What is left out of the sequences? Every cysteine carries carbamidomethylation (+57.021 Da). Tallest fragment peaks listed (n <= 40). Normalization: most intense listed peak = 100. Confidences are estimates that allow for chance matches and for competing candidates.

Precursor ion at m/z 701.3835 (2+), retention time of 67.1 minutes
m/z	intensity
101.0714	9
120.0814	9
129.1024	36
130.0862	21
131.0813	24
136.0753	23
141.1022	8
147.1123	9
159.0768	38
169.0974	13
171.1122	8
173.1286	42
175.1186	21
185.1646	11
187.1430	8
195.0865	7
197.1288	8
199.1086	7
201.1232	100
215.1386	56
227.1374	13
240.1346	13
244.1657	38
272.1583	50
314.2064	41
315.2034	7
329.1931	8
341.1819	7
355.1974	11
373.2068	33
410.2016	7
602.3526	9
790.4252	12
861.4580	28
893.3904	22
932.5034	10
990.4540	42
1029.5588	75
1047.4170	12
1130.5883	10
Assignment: SAITPAATSSLSAPK
How sure: 99%
Mods: none; Formula: C60H104N16O22; Error: +1.0 ppm; Bond coverage: 10 of 14; Protein match: RRM domain-containing protein (LOC100527187, C6T3K0); Position in protein: 42-56; Residues whose order the peaks leave open: S1-A2, T8-S9, S10-S12
Assigned peaks: y1-H2O 129.1024; y1-NH3 130.0862; a2 131.0813; int PA-CO 141.1022; y1 147.1123; b2 159.0768; int PA 169.0974; int TP-CO 171.1122; int SL-CO 173.1286; int IT-CO 187.1430; int IT-H2O 197.1288; int TP 199.1086; int SL 201.1232; int IT 215.1386; y2-NH3 227.1374; int PAA 240.1346; y2 244.1657; b3 272.1583; y3 315.2034; int TPAA 341.1819; b4-H2O 355.1974; b4 373.2068; y6 602.3526; y8 790.4252; y9 861.4580; y10 932.5034; y11 1029.5588; y12 1130.5883

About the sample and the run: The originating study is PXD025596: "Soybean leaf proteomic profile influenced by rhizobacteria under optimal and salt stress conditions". The sample is from Glycine max. The sample: material: leaf; setting: growth chamber, vermiculite; time: 28 days after planting. The peptides come from proteins digested with trypsin. Which instrument? Q Exactive HF.